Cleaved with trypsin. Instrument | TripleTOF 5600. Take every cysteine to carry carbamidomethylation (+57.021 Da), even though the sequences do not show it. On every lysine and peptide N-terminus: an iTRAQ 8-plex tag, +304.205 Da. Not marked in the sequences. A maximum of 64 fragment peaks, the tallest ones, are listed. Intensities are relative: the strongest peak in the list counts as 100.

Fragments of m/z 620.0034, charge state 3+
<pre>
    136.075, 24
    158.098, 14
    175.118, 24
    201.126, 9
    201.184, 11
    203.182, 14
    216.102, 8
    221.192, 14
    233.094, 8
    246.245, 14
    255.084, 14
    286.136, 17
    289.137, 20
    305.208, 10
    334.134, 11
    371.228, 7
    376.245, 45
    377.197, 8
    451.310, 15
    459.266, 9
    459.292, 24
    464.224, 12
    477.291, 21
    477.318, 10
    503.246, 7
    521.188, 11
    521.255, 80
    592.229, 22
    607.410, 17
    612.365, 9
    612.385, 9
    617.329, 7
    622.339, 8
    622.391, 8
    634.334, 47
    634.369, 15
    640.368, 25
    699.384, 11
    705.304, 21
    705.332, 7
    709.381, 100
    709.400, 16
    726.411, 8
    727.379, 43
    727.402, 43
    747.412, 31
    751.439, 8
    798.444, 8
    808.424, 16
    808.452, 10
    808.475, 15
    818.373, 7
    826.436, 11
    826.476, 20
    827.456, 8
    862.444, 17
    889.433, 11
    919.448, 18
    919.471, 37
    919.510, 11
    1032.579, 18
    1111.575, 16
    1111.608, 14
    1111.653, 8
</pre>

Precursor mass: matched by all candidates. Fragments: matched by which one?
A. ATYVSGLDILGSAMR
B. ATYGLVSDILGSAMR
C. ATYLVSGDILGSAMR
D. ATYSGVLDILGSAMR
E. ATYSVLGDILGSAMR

Best fit: E
Count of matched b and y ions: 12 for A, 11 for B, 12 for C, 12 for D and 14 for E.

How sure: 99%
Identified fragments:
175.118: y1 +R
377.197: y3 +AM
464.224: y4 +S
521.255: y5 +G
634.334: y6 +L
747.412: y7 +I
862.444: y8 +D
919.471: y9 +G
376.245: b1 +A
477.291: b2 +T
640.368: b3 +Y
727.402: b4 +S
826.476: b5 +V
1111.608: b8 +LGD
289.137: y2-NH3
503.246: y5-H2O
459.292: b2-H2O
622.339: b3-H2O
709.381: b4-H2O
808.452: b5-H2O
612.365: a3
371.228: int(ILGS)
136.075: Imm-Y